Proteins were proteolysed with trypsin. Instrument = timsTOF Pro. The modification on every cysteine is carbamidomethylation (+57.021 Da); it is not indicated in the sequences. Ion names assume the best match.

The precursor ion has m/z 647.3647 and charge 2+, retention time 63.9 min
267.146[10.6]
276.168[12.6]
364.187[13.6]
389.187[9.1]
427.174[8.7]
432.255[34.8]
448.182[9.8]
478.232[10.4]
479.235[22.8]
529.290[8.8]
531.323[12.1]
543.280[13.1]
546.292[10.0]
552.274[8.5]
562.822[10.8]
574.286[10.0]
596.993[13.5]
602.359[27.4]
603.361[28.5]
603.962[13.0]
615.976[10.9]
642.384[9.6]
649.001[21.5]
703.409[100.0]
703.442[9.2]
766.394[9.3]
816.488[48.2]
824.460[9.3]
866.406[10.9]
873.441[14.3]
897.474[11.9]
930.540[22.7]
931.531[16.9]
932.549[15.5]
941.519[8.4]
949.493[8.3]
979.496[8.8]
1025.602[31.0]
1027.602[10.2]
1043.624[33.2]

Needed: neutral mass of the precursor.
Neutral mass = 2 × (m/z − 1.00728) = 1292.715 Da.

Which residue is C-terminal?
Residue: arginine (R).

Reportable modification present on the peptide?
None.

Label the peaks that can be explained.
276.17 = y2; 364.19 = b3; 432.26 = y4; 478.23 = b4; 531.32 = y5; 574.29 = b5-NH3; 602.36 = y6; 703.41 = y7; 816.49 = y8; 930.54 = y9; 1025.60 = y10-H2O; 1043.62 = y10

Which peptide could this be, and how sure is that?
1. SYLNLTAVGVTR (prob. 0.99)

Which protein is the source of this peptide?
Iron complex outermembrane recepter protein (SAMN05444388_101451, A0A1M5GK54), residues 224 to 235.

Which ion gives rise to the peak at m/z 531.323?
The peak at m/z 531.323 comes from y5, that is, the last 5 residues (VGVTR), charge 1+.

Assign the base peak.
At m/z 703.409 the ion is y7, which denotes the last 7 residues (TAVGVTR), charge 1+.